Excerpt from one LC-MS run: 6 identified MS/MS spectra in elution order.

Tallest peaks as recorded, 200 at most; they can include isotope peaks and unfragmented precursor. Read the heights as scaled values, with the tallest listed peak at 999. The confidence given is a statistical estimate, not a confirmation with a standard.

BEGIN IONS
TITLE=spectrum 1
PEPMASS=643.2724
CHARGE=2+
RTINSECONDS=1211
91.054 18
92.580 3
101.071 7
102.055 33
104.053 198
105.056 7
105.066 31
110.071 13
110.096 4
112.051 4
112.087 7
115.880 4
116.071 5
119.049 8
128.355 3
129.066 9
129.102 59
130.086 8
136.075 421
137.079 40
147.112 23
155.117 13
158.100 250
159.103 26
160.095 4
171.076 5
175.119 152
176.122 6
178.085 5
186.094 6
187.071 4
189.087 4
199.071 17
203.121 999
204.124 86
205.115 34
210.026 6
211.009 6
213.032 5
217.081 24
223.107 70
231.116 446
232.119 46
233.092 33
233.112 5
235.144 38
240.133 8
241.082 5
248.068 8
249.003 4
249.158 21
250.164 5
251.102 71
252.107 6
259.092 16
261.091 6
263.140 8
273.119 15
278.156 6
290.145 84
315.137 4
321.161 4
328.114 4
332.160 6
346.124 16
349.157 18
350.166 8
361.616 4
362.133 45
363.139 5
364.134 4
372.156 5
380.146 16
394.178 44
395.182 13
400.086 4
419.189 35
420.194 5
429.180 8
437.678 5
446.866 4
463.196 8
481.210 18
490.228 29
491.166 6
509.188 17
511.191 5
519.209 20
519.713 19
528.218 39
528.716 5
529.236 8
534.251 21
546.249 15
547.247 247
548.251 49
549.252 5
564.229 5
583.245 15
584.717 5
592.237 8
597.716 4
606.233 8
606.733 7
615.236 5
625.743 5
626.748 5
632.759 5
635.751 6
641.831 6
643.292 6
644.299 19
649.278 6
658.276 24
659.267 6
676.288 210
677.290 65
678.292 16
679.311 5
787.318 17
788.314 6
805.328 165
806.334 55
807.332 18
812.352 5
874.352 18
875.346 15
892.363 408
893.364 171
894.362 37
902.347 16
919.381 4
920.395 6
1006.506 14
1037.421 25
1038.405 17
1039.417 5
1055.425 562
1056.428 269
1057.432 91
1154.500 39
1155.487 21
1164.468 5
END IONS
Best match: MVYSEEGAEDR (confidence 0.99)
Ions assigned: 101.071 = internal GA-CO, 102.055 = Imm-E, 104.053 = Imm-M, 105.056 = Imm-M M+1, 112.087 = Imm-R-NH3, 129.066 = internal GA, 136.075 = Imm-Y, 137.079 = Imm-Y M+1, 175.119 = y1, 176.122 = y1 M+1, 187.071 = internal EG, 189.087 = internal SE-CO, 199.071 = internal SE-H2O, 203.121 = a2, 204.124 = a2 M+1, 217.081 = internal SE, 223.107 = internal YS-CO, 231.116 = b2, 232.119 = b2 M+1, 233.092 = internal YS-H2O, 235.144 = internal VY-CO, 241.082 = internal EE-H2O, 251.102 = internal YS, 252.107 = internal YS M+1, 259.092 = internal EE, 263.140 = internal VY, 273.119 = y2-NH3, 290.145 = y2, 328.114 = internal SEE-H2O, 346.124 = internal SEE, 362.133 = internal YSE-H2O, 363.139 = internal YSE-H2O M+1, 380.146 = internal YSE, 394.178 = b3, 395.182 = b3 M+1, 419.189 = y3, 420.194 = y3 M+1, 437.678 = y8-H2O^2, 463.196 = b4-H2O, 481.210 = b4, 490.228 = y4, 509.188 = internal YSEE, 519.209 = y9-H2O^2, 519.713 = y9-H2O^2 M+1, 528.218 = y9^2, 528.716 = y9^2 M+1, 529.236 = y5-H2O, 547.247 = y5, 548.251 = y5 M+1, 549.252 = y5 M+2, 592.237 = b5-H2O, 658.276 = y6-H2O, 659.267 = y6-NH3, 676.288 = y6, 677.290 = y6 M+1, 678.292 = y6 M+2, 787.318 = y7-H2O, 788.314 = y7-H2O M+1, 805.328 = y7, 806.334 = y7 M+1, 807.332 = y7 M+2, 874.352 = y8-H2O, 892.363 = y8, 893.364 = y8 M+1, 894.362 = y8 M+2, 1037.421 = y9-H2O, 1038.405 = y9-NH3, 1039.417 = y9-NH3 M+1, 1055.425 = y9, 1056.428 = y9 M+1, 1057.432 = y9 M+2, 1154.500 = y10

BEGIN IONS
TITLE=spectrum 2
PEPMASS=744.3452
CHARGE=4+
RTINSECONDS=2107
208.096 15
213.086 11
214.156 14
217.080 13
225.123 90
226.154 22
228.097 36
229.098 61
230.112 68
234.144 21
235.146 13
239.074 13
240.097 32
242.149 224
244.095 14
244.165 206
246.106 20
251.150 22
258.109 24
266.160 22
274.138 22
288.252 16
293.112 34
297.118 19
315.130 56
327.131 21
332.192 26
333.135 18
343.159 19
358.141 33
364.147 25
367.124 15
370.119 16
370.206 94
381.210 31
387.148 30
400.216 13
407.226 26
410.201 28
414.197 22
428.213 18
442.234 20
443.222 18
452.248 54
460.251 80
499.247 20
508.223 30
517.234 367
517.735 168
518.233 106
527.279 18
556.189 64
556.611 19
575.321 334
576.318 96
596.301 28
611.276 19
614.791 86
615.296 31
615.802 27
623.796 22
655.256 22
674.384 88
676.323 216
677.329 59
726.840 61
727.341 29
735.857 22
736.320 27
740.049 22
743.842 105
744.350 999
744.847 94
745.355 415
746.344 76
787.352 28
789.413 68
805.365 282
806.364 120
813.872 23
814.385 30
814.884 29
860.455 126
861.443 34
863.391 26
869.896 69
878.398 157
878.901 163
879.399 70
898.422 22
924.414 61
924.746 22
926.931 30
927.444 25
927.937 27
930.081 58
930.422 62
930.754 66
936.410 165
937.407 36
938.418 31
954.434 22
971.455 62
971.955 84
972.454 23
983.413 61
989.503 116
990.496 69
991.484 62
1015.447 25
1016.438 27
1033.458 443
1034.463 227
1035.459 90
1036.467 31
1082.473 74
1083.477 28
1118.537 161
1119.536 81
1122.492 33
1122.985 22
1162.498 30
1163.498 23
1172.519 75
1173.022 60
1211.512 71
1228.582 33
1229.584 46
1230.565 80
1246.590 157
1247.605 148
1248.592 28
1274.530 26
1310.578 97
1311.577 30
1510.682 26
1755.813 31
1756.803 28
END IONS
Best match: SVSSASLVEVHKSEENEEPMETDQNAK (confidence 0.90)
Ions assigned: 228.097 = internal SSA-H2O, 246.106 = internal SSA, 274.138 = b3, 332.192 = y3, 343.159 = b4-H2O, 358.141 = internal EPM, 414.197 = b5-H2O, 443.222 = y4-NH3, 460.251 = y4, 508.223 = y9-H2O^2, 517.234 = y9^2, 517.735 = y9^2 M+1, 518.233 = y9^2 M+2, 676.323 = y6, 677.329 = y6 M+1, 787.352 = y7-H2O, 805.365 = y7, 806.364 = y7 M+1, 898.422 = b17-NH3^2, 930.081 = y25^3, 930.422 = y25^3 M+1, 930.754 = y25^3 M+2, 936.410 = y8, 937.407 = y8 M+1, 938.418 = y8 M+2, 971.455 = b18^2, 971.955 = b18^2 M+1, 972.454 = b18^2 M+2, 1015.447 = y9-H2O, 1016.438 = y9-NH3, 1033.458 = y9, 1034.463 = y9 M+1, 1035.459 = y9 M+2, 1036.467 = y9 M+3, 1122.492 = y19^2, 1122.985 = y19^2 M+1, 1162.498 = y10, 1163.498 = y10 M+1, 1228.582 = y21^2, 1274.530 = y11-NH3

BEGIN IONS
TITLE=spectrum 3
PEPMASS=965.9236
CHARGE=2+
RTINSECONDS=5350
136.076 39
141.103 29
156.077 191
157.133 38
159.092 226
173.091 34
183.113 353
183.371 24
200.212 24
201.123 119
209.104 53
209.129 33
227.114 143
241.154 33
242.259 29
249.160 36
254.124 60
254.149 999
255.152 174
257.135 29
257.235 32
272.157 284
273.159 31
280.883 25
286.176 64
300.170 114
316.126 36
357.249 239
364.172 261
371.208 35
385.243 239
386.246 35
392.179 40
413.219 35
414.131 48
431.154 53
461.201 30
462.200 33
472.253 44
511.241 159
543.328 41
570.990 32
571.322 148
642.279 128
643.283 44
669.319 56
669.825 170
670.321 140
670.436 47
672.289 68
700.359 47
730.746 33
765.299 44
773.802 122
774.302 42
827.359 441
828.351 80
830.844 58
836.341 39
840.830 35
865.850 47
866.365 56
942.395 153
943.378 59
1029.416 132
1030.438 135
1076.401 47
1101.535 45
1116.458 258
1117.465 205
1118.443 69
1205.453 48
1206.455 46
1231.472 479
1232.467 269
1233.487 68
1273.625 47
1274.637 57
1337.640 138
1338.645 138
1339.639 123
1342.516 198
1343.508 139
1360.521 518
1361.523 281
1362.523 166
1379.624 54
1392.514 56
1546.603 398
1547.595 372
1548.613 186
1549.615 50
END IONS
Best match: VTALWEDSSN(+0.98)GQMFHAH (confidence 0.98)
Ions assigned: 156.077 = y1, 159.092 = Imm-W, 173.091 = internal TA, 183.113 = b2-H2O, 201.123 = b2, 209.104 = y2-H2O, 227.114 = y2, 254.149 = b3-H2O, 255.152 = b3-H2O M+1, 272.157 = b3, 273.159 = b3 M+1, 286.176 = internal TAL, 300.170 = internal LW, 316.126 = internal WE, 357.249 = a4, 364.172 = y3, 371.208 = internal ALW, 385.243 = b4, 386.246 = b4 M+1, 431.154 = internal WED, 472.253 = internal TALW, 511.241 = y4, 543.328 = a5, 571.322 = b5, 642.279 = y5, 643.283 = y5 M+1, 700.359 = b6, 765.299 = y13-NH3^2, 773.802 = y13^2, 774.302 = y13^2 M+1, 827.359 = y7, 942.395 = y8, 1029.416 = y9, 1116.458 = y10, 1117.465 = y10 M+1, 1231.472 = y11, 1232.467 = y11 M+1, 1342.516 = y12-H2O, 1343.508 = y12-H2O M+1, 1360.521 = y12, 1361.523 = y12 M+1, 1362.523 = y12 M+2, 1546.603 = y13, 1547.595 = y13 M+1

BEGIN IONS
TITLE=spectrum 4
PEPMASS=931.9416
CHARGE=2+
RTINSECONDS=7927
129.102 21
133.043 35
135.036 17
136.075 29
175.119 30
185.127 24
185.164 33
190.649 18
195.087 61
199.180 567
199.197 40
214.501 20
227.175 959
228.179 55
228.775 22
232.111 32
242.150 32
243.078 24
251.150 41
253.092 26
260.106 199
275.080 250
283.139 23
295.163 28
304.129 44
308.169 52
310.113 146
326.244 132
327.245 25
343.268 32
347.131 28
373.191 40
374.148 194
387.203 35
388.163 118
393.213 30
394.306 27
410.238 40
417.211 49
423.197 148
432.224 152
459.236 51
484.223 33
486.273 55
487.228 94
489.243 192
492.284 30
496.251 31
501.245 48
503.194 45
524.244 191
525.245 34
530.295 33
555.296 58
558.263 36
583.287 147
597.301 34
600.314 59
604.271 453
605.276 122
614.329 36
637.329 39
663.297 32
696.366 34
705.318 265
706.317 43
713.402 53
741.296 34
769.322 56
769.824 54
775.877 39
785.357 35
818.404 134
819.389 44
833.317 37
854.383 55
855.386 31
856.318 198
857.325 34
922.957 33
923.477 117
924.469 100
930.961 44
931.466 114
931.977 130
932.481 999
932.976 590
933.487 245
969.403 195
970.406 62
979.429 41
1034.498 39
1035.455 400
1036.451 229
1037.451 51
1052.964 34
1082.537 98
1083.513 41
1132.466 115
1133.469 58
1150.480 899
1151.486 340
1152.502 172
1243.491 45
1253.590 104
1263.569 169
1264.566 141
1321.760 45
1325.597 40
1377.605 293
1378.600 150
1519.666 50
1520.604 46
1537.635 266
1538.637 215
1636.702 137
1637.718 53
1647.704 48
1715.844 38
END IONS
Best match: LLVC(+57.02)NIDGC(+57.02)LTN(+0.98)GHIY (confidence 0.99)
Ions assigned: 133.043 = Imm-C(cam), 136.075 = Imm-Y, 195.087 = internal GH, 199.180 = a2, 227.175 = b2, 228.179 = b2 M+1, 232.111 = internal VC(+57.02)-CO, 251.150 = internal HI, 260.106 = internal VC(+57.02), 275.080 = internal C(+57.02)N, 295.163 = y2, 308.169 = internal GHI, 310.113 = internal N(+0.98)GH, 326.244 = b3, 327.245 = b3 M+1, 373.191 = internal LVC(+57.02), 374.148 = internal VC(+57.02)N, 388.163 = internal C(+57.02)NI, 423.197 = internal N(+0.98)GHI, 432.224 = y3, 486.273 = b4, 487.228 = internal LVC(+57.02)N, 489.243 = y4, 503.194 = internal C(+57.02)NID, 583.287 = b5-NH3, 600.314 = b5, 604.271 = y5, 605.276 = y5 M+1, 696.366 = b6-NH3, 705.318 = y6, 706.317 = y6 M+1, 713.402 = b6, 769.322 = y13^2, 769.824 = y13^2 M+1, 818.404 = y7, 1035.455 = y9, 1036.451 = y9 M+1, 1037.451 = y9 M+2, 1132.466 = y10-H2O, 1133.469 = y10-H2O M+1, 1150.480 = y10, 1151.486 = y10 M+1, 1263.569 = y11, 1264.566 = y11 M+1, 1377.605 = y12, 1378.600 = y12 M+1, 1520.604 = y13-NH3, 1537.635 = y13, 1538.637 = y13 M+1, 1636.702 = y14, 1637.718 = y14 M+1

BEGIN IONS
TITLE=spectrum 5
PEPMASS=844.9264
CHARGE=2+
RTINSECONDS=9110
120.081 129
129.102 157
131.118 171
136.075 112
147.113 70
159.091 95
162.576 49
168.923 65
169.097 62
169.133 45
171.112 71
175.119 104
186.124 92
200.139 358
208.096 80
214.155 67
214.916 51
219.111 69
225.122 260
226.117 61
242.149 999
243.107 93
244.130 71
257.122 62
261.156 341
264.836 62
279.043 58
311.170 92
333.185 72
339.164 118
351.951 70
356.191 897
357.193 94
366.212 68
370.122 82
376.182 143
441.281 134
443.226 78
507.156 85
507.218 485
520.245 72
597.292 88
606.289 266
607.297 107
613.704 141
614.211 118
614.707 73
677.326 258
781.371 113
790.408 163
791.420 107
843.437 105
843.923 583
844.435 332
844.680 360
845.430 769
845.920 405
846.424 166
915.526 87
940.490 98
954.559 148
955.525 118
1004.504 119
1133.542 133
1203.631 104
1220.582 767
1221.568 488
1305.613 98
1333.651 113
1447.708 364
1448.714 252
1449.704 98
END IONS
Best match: LQNISEDVLAVMDNK (confidence 0.99)
Ions assigned: 129.102 = y1-H2O, 147.113 = y1, 171.112 = internal AV, 214.155 = a2, 225.122 = b2-NH3, 242.149 = b2, 243.107 = internal QN, 244.130 = y2-NH3, 261.156 = y2, 339.164 = b3-NH3, 356.191 = b3, 357.193 = b3 M+1, 376.182 = y3, 443.226 = internal QNIS, 507.218 = y4, 606.289 = y5, 607.297 = y5 M+1, 677.326 = y6, 790.408 = y7, 1004.504 = y9, 1133.542 = y10, 1220.582 = y11, 1333.651 = y12, 1447.708 = y13, 1448.714 = y13 M+1

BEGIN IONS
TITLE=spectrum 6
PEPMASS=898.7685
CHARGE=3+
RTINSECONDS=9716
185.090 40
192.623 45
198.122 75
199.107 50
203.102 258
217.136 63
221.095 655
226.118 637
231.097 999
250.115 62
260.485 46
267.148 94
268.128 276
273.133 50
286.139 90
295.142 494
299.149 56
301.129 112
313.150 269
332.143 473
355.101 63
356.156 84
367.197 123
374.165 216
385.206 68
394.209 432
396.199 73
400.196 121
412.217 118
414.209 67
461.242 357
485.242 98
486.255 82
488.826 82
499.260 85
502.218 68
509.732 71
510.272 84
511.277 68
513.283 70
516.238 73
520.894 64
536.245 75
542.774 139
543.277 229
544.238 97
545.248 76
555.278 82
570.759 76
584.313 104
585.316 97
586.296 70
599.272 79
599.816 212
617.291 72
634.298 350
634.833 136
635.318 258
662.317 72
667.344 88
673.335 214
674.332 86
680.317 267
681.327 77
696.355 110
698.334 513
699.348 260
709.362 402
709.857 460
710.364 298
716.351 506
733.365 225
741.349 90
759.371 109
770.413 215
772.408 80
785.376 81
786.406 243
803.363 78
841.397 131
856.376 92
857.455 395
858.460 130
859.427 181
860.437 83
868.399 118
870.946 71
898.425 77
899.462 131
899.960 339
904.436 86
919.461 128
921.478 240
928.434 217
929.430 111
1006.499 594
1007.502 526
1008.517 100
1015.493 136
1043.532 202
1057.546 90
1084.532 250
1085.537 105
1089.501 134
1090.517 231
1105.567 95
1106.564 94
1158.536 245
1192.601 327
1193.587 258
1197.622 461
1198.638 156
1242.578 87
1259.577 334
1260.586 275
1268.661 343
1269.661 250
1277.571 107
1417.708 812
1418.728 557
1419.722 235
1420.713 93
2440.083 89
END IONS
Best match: TETPSTVSTNASTPQSVSSVVHYLAM (confidence 0.99)
Ions assigned: 203.102 = a2, 221.095 = y2, 231.097 = b2, 268.128 = internal TPS-H2O, 286.139 = internal TPS, 313.150 = internal PQS, 332.143 = b3, 374.165 = internal STNA, 385.206 = internal PSTV, 400.196 = internal VHY, 412.217 = internal PQSV, 414.209 = internal HYL, 499.260 = internal VVHY, 513.283 = internal VHYL, 599.272 = b6-H2O, 634.298 = y5, 698.334 = b7-H2O, 709.362 = y13^2, 709.857 = y13^2 M+1, 710.364 = y13^2 M+2, 716.351 = b7, 733.365 = y6, 785.376 = b8-H2O, 803.363 = b8, 904.436 = b9, 919.461 = y8, 1006.499 = y9, 1007.502 = y9 M+1, 1089.501 = b11, 1090.517 = b22-H2O^2, 1105.567 = y10, 1106.564 = y10 M+1, 1158.536 = b12-H2O, 1192.601 = y11, 1259.577 = b13-H2O, 1260.586 = b13-H2O M+1, 1277.571 = b13, 1417.708 = y13

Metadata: Taxonomy: Homo sapiens. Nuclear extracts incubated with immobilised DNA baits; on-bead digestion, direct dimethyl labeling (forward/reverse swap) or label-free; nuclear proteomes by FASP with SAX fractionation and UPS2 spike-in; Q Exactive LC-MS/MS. The peptide ions were fragmented by HCD.